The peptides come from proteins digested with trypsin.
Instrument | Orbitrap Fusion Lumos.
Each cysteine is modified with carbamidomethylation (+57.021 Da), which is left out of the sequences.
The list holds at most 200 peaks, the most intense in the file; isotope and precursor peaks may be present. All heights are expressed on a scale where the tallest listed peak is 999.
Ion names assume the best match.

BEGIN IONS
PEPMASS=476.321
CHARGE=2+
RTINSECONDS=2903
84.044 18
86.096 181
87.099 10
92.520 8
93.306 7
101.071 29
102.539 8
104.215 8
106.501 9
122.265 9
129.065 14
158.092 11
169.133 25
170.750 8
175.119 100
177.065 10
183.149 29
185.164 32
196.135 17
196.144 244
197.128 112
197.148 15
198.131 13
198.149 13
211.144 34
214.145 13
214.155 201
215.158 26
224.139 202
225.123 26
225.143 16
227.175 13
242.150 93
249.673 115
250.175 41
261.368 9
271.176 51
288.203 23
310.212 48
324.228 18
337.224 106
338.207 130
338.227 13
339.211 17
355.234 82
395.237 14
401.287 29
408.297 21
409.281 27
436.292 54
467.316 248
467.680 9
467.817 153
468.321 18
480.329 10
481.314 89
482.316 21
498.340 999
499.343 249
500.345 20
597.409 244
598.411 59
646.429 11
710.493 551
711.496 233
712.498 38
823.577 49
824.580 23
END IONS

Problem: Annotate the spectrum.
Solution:
175.119,y1 +R
288.203,y2 +I
401.287,y3 +I
498.340,y4 +P
249.673,y4++
597.409,y5 +V
710.493,y6 +L
823.577,y7 +L
242.150,b2 +QL
355.234,b3 +L
158.092,y1-NH3
271.176,y2-NH3
480.329,y4-H2O
481.314,y4-NH3
224.139,b2-H2O
225.123,b2-NH3
337.224,b3-H2O
338.207,b3-NH3
436.292,b4-H2O
646.429,b6-H2O
101.071,a1
214.155,a2
467.316,parent-H2O++
169.133,internal VP-CO
183.149,internal PI-CO
197.128,internal VP
211.144,internal PI
227.175,internal LL
310.212,internal LVP
324.228,internal PII
84.044,imm(Q-NH3)
86.096,imm(L/I)
87.099,imm(L/I) M+1
198.131,internal VP M+1
215.158,a2 M+1
225.143,b2-H2O M+1
250.175,y4++ M+1
338.227,b3-H2O M+1
339.211,b3-NH3 M+1
467.817,parent-H2O++ M+1
468.321,parent-H2O++ M+2
482.316,y4-NH3 M+1
499.343,y4 M+1
500.345,y4 M+2
598.411,y5 M+1
711.496,y6 M+1
712.498,y6 M+2
824.580,y7 M+1

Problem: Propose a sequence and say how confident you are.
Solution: QLLVPIIR
Confidence: confident, 99%

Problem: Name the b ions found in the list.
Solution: b2 and b3.

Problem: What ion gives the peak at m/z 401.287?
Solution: Ion: y3. m/z: 401.287. Corresponds to the last 3 residues (IIR), charge 1+.

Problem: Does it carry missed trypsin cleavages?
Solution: The peptide contains none.

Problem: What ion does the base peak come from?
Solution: The signal at m/z 498.340 corresponds to y4, namely the last 4 residues (PIIR), charge 1+.